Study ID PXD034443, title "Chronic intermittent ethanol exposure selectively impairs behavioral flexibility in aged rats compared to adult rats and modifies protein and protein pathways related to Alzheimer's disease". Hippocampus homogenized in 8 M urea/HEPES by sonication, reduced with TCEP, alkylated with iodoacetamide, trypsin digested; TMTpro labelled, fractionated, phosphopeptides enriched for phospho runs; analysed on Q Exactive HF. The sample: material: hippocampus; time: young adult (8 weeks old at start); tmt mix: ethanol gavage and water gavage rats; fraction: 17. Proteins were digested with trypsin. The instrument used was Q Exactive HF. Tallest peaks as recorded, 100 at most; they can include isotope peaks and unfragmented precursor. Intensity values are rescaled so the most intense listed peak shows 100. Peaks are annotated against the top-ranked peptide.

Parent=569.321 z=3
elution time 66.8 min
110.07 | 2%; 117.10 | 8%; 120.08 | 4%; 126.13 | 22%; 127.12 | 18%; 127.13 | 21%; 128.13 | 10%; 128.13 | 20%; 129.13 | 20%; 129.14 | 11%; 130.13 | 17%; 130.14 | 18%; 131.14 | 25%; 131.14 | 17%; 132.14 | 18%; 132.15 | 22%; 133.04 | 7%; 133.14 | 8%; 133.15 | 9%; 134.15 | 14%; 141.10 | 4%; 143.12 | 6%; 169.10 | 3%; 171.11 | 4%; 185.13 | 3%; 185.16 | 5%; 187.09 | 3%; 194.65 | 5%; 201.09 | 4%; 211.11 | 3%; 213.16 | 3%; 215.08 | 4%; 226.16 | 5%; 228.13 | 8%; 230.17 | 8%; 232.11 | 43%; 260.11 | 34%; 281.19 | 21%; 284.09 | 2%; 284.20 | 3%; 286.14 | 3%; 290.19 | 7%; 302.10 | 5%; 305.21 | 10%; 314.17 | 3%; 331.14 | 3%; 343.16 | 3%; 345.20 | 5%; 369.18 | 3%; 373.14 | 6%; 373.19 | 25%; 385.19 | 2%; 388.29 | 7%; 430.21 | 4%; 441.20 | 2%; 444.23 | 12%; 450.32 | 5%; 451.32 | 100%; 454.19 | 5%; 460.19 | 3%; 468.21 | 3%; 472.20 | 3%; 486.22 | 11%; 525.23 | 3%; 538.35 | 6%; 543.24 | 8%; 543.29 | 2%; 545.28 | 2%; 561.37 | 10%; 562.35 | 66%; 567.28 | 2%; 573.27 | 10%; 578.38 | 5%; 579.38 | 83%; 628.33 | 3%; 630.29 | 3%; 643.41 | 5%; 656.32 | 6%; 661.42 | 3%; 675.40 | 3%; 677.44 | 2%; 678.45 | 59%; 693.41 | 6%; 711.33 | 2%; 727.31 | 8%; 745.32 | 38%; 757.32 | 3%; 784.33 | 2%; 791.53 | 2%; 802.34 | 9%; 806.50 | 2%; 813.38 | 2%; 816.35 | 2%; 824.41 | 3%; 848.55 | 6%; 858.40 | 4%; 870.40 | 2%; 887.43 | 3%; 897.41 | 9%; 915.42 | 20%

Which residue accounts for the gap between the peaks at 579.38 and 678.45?
Between the peaks lies a gap of 99.07, matching valine (V), for which the residue mass is 99.07.

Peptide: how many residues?
It has 13 residues.

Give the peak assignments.
y1 (451.32); y1²⁺ (226.16); y2 (579.38); y2²⁺ (290.19); y3 (678.45); y4 (791.53); y5 (848.55); b2 (260.11); b3 (373.19); b4 (444.23); b5 (573.27); b6 (630.29); b7 (745.32); b8 (858.40); b9 (915.42); y2-H2O (561.37); y2-NH3 (562.35); y3-NH3 (661.42); b7-H2O (727.31); b9-H2O (897.41); a2 (232.11); a3 (345.20); a5 (545.28); a9 (887.43); int LG-CO (143.12); int LG (171.11); int IA (185.13); int VI-CO (185.16); int AE (201.09); int VI (213.16); int VQ (228.13); int EGD-H2O (284.09); int VIA (284.20); int GDL (286.14); int EGD (302.10); int IAE (314.17); int GDLG (343.16); int AEGD (373.14); Imm-C(cam) (133.04); cleaved tag (305.21); tag reporter (126.13); tag reporter (127.12); tag reporter (127.13); tag reporter (128.13); tag reporter (128.13); tag reporter (129.13); tag reporter (129.14); tag reporter (130.13); tag reporter (130.14); tag reporter (131.14); tag reporter (131.14); tag reporter (132.14); tag reporter (132.15); tag reporter (133.14); tag reporter (133.15); tag reporter (134.15)

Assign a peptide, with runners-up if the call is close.
1. C[+57.0215]VIAEGDLGIVQK[+304.2071] 0.99

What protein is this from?
3'(2'),5'-bisphosphate nucleotidase 1 (Bpnt1, Q9Z1N4), residues 28 to 40.

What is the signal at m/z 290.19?
mz=290.19; ion=y2²⁺; description=the last 2 residues (QK), charge 2+